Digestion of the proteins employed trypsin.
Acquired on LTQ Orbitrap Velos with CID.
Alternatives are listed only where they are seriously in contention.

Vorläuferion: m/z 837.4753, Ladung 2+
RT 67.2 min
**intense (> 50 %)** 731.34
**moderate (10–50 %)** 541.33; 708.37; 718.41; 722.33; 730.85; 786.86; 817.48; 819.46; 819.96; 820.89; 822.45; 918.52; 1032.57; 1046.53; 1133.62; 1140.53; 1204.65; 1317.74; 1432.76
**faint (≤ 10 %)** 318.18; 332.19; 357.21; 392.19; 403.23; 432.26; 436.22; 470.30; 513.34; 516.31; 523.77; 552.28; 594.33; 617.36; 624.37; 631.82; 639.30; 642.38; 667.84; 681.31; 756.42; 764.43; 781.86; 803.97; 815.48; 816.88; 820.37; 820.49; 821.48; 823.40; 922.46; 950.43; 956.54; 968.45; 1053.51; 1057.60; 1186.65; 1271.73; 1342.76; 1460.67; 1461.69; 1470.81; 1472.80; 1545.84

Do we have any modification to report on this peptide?
Negative.

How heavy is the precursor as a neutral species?
Multiplying (m/z − 1.00728) by 2 gives a neutral mass of 1672.936 Da.

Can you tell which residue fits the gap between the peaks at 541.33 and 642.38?
Difference 101.05, in line with threonine (T) (residue mass 101.05).

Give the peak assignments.
332.19 is y4; 357.21 is b3; 403.23 is y5; 470.30 is b4; 513.34 is a5; 516.31 is y6; 541.33 is b5; 594.33 is y13-NH3++; 617.36 is y7; 624.37 is b6-H2O; 642.38 is b6; 708.37 is y15-NH3++; 718.41 is y8; 756.42 is b7; 764.43 is b16++; 817.48 is y9; 918.52 is y10; 956.54 is b9; 1032.57 is y11; 1133.62 is y12; 1186.65 is y13-H2O; 1204.65 is y13; 1271.73 is b12; 1317.74 is y14; 1342.76 is b13; 1432.76 is y15; 1470.81 is b15; 1545.84 is y16

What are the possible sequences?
{"KIDLATNTVTTLAGAGK": "99%"}

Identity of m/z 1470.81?
The ion b15 accounts for m/z 1470.81: the first 15 residues (KIDLATNTVTTLAGA), charge 1+.

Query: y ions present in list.
y4, y5, y6, y7, y8, y9, y10, y11, y12, y13, y14, y15 and y16.

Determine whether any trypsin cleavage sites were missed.
The sequence shows 1: after K1.